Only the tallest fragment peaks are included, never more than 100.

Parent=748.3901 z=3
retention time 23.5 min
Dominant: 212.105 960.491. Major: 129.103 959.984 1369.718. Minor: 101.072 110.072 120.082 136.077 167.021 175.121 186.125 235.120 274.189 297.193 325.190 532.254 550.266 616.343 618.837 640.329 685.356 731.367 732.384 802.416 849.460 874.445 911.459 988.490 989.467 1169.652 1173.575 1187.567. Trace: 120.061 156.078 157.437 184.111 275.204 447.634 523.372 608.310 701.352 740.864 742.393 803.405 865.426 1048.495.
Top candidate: PNIPHESVPVGKDAADNVEVR
How sure: 99%
Other candidates: none close
Chemical formula: C96H155N29O33
Precursor mass error: +6.4 ppm
Protein: Serine--tRNA ligase (serS, A0A1M6LFE2)
Protein positions: 104-124
Observed mass: 2242.148 Da
Interpreted peaks: 212.11 = b2 | 960.49 = y18++ 13C | 959.98 = y18++ | 1369.72 = y13 | 325.19 = b3 | 685.36 = y13++ | 640.33 = y18+++ | 731.37 = y6 | 186.13 = int. GK | 874.45 = b8 | 274.19 = y2 | 175.12 = y1 | 110.07 = immonium H | 802.42 = y7 | 911.46 = y17++ | 1173.58 = y11 | 235.12 = int. PH | 616.34 = y5 | 550.27 = y10-NH3++ | 297.19 = a3 | 184.11 = a2 | 742.39 = precursor-H2O+++

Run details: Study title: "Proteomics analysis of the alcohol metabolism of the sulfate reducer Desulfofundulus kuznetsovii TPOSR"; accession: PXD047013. The specimen is from Desulfofundulus sp. TPOSR. The sample: strain: TPOSR (DSM 110707); genome: GCF_011393055.1; material: cells; treatment: methanol (20 mM) as electron donor; time: mid-exponential phase. Proteins were subjected to digestion with trypsin. Data were collected with HCD fragmentation on Orbitrap Exploris 480.